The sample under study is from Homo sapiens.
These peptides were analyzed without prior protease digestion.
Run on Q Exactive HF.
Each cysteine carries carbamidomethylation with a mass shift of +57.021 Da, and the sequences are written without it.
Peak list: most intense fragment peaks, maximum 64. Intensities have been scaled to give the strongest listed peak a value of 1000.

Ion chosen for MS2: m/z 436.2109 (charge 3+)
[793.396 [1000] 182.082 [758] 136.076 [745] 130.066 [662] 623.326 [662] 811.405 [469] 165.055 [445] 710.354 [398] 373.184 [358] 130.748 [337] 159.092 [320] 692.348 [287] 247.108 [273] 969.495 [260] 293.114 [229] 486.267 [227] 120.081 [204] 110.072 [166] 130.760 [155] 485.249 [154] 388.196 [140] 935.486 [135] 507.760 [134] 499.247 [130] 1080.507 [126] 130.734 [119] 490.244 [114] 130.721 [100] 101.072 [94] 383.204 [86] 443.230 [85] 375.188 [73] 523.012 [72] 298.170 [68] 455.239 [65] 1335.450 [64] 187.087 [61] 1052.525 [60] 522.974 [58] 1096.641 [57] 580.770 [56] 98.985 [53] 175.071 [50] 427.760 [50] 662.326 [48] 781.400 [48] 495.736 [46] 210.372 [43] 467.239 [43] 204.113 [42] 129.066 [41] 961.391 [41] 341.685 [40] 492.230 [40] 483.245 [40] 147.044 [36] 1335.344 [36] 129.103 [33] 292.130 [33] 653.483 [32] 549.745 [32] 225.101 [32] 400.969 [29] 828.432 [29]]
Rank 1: RTDLHSTWQY
Conf.: 99%
Also possible: none close
Modifications: none; Chemical formula: C58H83N17O18; Precursor mass error: +0.5 ppm; Bond coverage: 7 of 9; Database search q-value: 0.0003; Protein: Potassium voltage-gated channel subfamily KQT member 2 (KCNQ2, O43526); Residues: 353-362
Ion assignments: 182.082 -> y1; 373.184 -> b3; 486.267 -> b4; 623.326 -> b5; 710.354 -> b6; 811.405 -> b7; 499.247 -> b8^2+; 292.130 -> y2-H2O; 293.114 -> y2-NH3; 692.348 -> b6-H2O; 793.396 -> b7-H2O; 490.244 -> b8-H2O^2+; 101.072 -> imm. Q; 110.072 -> imm. H; 136.076 -> imm. Y; 159.092 -> imm. W